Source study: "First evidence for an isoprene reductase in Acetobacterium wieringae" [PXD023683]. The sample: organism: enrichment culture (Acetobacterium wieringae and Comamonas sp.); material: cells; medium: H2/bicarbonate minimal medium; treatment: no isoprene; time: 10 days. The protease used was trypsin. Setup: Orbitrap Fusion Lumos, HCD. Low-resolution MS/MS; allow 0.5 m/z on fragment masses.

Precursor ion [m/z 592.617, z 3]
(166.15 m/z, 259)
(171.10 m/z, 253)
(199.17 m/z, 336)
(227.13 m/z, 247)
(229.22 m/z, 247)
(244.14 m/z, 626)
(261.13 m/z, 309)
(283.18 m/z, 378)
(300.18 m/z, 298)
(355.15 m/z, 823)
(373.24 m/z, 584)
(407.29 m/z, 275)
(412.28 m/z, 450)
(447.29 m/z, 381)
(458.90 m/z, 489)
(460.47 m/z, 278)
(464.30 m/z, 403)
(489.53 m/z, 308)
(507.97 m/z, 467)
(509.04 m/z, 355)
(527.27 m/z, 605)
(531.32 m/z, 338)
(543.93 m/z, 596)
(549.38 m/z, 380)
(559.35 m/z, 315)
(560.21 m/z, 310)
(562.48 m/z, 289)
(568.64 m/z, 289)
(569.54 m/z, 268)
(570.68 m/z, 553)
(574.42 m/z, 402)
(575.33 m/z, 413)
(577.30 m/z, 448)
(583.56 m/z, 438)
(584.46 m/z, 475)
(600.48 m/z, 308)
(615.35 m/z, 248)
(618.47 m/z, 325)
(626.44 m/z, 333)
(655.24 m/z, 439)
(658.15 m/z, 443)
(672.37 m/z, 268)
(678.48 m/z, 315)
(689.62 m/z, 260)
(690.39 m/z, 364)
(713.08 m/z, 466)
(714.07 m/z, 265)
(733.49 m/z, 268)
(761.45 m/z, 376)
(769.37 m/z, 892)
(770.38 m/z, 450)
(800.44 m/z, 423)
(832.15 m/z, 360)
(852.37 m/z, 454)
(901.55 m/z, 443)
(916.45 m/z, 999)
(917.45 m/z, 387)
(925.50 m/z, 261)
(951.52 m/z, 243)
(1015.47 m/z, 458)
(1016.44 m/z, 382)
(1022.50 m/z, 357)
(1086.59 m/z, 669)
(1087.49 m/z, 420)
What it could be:
#1 LGYQDIAVM[Oxidation]NQDGHAK - 99%
PTMs: oxidation on M9
Explained intensity: 42%
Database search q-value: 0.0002
Measured neutral mass: 1774.829 Da
Assigned peaks: b2 at 171.10, y3 at 355.15, y4 at 412.28, y8^2 at 458.90, y5 at 527.27, y10^2 at 543.93, b5 at 577.30, y11^2 at 600.48, y6 at 655.24, y12^2 at 658.15, b6-H2O at 672.37, b6 at 690.39, a7 at 733.49, b7 at 761.45, y7 at 769.37, y7 isotope at 770.38, y15^2 at 832.15, y8 at 916.45, y8 isotope at 917.45, y9 at 1015.47, y10 at 1086.59, y10 isotope at 1087.49